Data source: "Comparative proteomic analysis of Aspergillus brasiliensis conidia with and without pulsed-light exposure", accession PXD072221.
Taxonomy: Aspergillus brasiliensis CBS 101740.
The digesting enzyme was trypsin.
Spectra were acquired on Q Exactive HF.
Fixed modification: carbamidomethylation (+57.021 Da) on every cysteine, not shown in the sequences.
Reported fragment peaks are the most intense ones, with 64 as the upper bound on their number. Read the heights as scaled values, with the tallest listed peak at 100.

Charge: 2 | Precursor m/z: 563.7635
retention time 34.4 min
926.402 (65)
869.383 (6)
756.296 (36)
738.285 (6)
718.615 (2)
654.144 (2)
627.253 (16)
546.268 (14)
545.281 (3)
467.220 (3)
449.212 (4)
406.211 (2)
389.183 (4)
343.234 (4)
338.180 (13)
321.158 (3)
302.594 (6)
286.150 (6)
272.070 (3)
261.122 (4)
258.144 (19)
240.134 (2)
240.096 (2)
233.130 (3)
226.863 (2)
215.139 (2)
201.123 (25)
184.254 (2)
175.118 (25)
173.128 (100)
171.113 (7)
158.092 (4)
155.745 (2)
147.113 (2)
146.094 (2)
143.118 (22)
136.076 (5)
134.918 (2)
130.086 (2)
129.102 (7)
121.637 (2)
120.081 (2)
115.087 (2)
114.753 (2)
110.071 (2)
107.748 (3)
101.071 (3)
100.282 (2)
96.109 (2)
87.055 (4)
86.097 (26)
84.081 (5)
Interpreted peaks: 175.12 y1 +R, 338.18 y2 +Y, 467.22 y3 +E, 627.25 y4 +C, 756.30 y5 +E, 869.38 y6 +I, 926.40 y7 +G, 201.12 b2 +SL, 258.14 b3 +G, 158.09 y1-17, 321.16 y2-17, 449.21 y3-18, 738.29 y5-18, 240.13 b3-18, 173.13 a2, 143.12 int LG-28, 171.11 int LG, 86.10 L/I immonium, 136.08 Y immonium
Peptide call: SLGIECEYR - high
PTMs: only the fixed ones; Explained intensity: 79%; Bond coverage: 7 of 8; Protein: Rieske domain-containing protein (ASPBRDRAFT_43625, A0A1L9UKJ0); Organism: Aspergillus brasiliensis; Observed mass: 1125.512 Da